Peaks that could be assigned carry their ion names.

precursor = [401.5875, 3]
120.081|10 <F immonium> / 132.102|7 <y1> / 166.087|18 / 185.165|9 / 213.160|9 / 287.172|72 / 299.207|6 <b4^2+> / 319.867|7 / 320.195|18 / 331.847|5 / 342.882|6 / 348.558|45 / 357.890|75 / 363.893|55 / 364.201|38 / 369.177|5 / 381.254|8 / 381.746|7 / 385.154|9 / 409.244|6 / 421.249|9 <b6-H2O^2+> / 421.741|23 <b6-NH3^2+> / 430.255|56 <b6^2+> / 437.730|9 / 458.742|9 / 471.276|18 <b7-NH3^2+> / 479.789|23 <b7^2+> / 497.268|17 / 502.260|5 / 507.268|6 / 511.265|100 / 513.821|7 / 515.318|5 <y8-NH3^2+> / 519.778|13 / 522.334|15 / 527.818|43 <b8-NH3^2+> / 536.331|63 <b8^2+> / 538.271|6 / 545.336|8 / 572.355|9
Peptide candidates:
- RRKRFDVLL - 0.99
Mods: none
Formula: C54H95N19O12
Precursor error: -0.1 ppm
Share of listed intensity explained: 31%
Bond coverage: 4 of 8
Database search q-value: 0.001
Protein match: Ataxin-7 (ATXN7, O15265)
Protein positions: 378-386
Protein's organism: Homo sapiens
Neutral mass: 1201.741 Da
Order not shown by the fragments: R1-R4, F5-D6

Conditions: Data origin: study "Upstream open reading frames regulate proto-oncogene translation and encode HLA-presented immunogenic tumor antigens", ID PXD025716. In terms of species, the sample is from Homo sapiens. Recorded for this sample: material: CD34-enriched hematopoietic progenitor cells from mobilized blood; clinical group: benign (no hematological malignancy); extract: HLA class I peptides (W6/32 immunoaffinity); method: nano-LC-MS/MS, Orbitrap Fusion Lumos, CID, positive. Enzyme field: none; sample not digested. The fragmentation method was CID.